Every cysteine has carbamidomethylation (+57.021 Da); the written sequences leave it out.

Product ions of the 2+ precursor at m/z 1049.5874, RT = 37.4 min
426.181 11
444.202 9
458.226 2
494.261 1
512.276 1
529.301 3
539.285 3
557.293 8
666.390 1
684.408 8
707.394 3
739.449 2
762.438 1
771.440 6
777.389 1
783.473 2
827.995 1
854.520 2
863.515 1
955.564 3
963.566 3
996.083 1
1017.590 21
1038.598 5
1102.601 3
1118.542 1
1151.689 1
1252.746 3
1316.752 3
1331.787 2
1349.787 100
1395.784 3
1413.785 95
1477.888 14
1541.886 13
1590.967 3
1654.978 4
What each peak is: 684.408 = y6 | 783.473 = y7 | 854.520 = y8 | 955.564 = y9 | 1102.601 = y10 | 1316.752 = y12 | 1413.785 = y13 | 707.394 = y13^2 | 1541.886 = y14 | 771.440 = y14^2 | 1654.978 = y15 | 827.995 = y15^2 | 863.515 = y16^2 | 963.566 = y18^2 | 444.202 = b5 | 557.293 = b6 | 666.390 = y6-18 | 1038.598 = y10-64 | 1151.689 = y11-64 | 1349.787 = y13-64 | 1395.784 = y13-18 | 1477.888 = y14-64 | 739.449 = y14-64^2 | 762.438 = y14-18^2 | 1590.967 = y15-64 | 539.285 = b6-18 | 529.301 = a6 | 1017.590 = precursor-64^2
Peptide call: GDVTALKPTIM[Oxidation]TAVPAILDR
Estimated probability: 0.99
Formula: C92H160N24O29S
Monoisotopic mass: 2097.1504 Da
Mass error: +4.7 ppm
Intensity explained: 93%
Cleavages seen: 11 of 19
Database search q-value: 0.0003
Residues whose order the peaks leave open: G1-D2, V3-T4, T9-I10, P15-R20

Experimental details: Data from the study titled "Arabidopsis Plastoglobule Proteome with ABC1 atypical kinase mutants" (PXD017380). The origin of the sample is Arabidopsis thaliana. Experimental condition: strain: Col-0; time: 2.5 weeks growth; medium: soil, 16 hour photoperiod. Digestion of the proteins employed trypsin. The peptides were measured on Q Exactive.